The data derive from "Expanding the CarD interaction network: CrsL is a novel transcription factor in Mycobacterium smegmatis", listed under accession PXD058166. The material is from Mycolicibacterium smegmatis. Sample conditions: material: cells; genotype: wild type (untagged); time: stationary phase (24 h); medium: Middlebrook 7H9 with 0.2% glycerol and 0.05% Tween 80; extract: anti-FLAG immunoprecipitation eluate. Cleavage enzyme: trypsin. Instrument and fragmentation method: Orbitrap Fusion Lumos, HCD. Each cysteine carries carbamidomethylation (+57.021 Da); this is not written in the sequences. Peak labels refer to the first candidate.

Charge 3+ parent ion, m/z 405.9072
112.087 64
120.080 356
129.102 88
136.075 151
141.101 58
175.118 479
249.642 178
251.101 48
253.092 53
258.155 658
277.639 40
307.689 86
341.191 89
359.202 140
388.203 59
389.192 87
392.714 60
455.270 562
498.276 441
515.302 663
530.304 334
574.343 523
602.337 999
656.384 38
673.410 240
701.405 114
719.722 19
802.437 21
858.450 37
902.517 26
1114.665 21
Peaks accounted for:
y1 +R: 175.118
y4 +PSR: 515.302
y4^2+: 258.155
y5^2+ +V: 307.689
y10^2+: 530.304
b5: 455.270
b6 +F: 602.337
b7 +V: 701.405
y4-17: 498.276
y4-17^2+: 249.642
y8-17: 858.450
a6: 574.343
a7: 673.410
internal PSR: 341.191
immonium R-17: 112.087
immonium F: 120.080
Best candidate: RALGGFVPSRR [99%]
Modified residues: none | Formula: C53H90N20O13 | Monoisotopic mass: 1214.6996 Da | Share of listed intensity explained: 86% | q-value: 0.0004 | Observed mass: 1214.700 Da